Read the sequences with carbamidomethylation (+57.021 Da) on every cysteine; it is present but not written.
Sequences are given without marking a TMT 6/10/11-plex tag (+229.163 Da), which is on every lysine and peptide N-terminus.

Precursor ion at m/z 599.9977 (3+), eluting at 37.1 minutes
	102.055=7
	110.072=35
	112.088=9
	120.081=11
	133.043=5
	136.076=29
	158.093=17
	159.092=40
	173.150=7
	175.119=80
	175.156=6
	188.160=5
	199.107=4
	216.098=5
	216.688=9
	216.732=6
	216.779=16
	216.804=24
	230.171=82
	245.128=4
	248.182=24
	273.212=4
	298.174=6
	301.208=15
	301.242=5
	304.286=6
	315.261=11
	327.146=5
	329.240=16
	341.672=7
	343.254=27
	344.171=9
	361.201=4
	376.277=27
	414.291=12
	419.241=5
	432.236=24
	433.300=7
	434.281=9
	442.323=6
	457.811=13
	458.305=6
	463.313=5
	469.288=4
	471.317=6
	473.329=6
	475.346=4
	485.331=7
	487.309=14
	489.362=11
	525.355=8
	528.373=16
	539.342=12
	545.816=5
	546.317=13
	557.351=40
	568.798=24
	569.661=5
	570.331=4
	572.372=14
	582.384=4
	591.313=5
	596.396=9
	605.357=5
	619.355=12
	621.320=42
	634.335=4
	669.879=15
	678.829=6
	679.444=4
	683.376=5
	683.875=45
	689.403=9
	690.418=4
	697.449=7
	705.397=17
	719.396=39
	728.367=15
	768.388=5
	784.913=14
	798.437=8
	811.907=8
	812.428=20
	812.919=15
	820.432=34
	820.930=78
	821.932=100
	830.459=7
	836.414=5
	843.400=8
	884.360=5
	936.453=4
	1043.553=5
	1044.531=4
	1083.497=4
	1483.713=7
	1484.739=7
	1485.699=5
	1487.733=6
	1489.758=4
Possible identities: {"LVDKYCEAWR": 0.99}
Modifications: only the fixed ones; Formula: C76[13C]8H130N18[15N]2O21S; Calculated monoisotopic mass: 1796.9649 Da; Precursor mass error: +3.5 ppm; Share of listed intensity explained: 41%; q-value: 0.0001; Protein match: Collagen alpha-1(XV) chain (Col15a1, A6IJD5); Position in protein: 1333-1342; Protein's organism: Rattus norvegicus; Precursor neutral mass: 1796.971 Da; Residues the ladder does not order: none
Marked peaks: 175.119 y1 | 361.201 y2 | 432.236 y3 | 621.320 y7²⁺ | 678.829 y8²⁺ | 728.367 y9²⁺ | 343.254 b1 | 442.323 b2 | 557.351 b3 | 457.811 b4²⁺ | 539.342 b5²⁺ | 619.355 b6²⁺ | 683.875 b7²⁺ | 719.396 b8²⁺ | 812.428 b9²⁺ | 158.093 y1-NH3 | 344.171 y2-NH3 | 315.261 a1 | 102.055 immonium E | 112.088 immonium R-NH3 | 133.043 immonium C(cam) | 136.076 immonium Y | 159.092 immonium W | 230.171 cleaved tag
Probable co-eluting peptide: VPVATYTNSSQPFR [z=3] - 419.241 y3 | 596.396 b4 | 634.335 y5 | 697.449 b5 | 936.453 y8

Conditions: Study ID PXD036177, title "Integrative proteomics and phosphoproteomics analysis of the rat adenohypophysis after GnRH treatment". Sample origin: Rattus norvegicus. Conditions of this sample: material: adenohypophysis; multiplexed conditions: negative control and GnRH (gonadorelin) treated. Proteins were cut into peptides with trypsin. Mass spectrometer Q Exactive HF, fragmentation HCD.